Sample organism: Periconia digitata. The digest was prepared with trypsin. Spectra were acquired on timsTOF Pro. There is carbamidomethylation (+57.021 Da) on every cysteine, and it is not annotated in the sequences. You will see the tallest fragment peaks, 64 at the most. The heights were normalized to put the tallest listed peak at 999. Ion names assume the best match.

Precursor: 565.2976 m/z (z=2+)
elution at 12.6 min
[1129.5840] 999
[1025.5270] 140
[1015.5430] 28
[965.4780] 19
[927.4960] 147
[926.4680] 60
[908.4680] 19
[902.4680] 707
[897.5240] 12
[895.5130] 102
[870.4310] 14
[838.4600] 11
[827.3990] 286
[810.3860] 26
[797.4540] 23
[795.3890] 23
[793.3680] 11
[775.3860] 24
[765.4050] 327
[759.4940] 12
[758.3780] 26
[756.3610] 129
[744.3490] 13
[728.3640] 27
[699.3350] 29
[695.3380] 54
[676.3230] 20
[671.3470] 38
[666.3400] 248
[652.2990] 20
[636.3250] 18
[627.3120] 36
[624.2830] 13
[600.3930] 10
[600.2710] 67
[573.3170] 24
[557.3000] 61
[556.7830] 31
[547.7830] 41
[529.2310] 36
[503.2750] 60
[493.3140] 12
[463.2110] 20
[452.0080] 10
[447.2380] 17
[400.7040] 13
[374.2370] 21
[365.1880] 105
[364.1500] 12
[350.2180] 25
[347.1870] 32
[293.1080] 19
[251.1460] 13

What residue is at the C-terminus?
Lysine, written K.

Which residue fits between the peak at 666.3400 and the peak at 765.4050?
Between the peaks lies a gap of 99.0650, matching valine (V), for which the residue mass is 99.0684.

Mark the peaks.
- y4, 374.24
- y5 +E, 503.28
- y6 +Y, 666.34
- y7 +V, 765.41
- y8 +H, 902.47
- y9 +I, 1015.54
- b3 +NIH, 365.19
- b5 +VY, 627.31
- b6 +E, 756.36
- b7 +A, 827.40
- b8 +V, 926.47
- b3-H2O, 347.19
- b4-NH3, 447.24
- b7-NH3, 810.39
- b8-H2O, 908.47
- b9-H2O, 965.48
- a6, 728.36
- p-NH3^2, 556.78
- p, 1129.58
- int IH, 251.15
- int YE, 293.11
- int IHV, 350.22
- int YEA, 364.15
- int VYEA, 463.21

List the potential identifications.
NIHVYEAVGK
Conf.: 99%
Alternatives: n/a

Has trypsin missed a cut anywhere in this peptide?
There are none.

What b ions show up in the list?
b3, b5, b6, b7 and b8.

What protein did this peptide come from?
Acetyl-CoA carboxylase (PDIGIT_LOCUS14236, A0A9W4UQD9), residues 1345 to 1354.

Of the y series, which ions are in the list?
y4, y5, y6, y7, y8 and y9.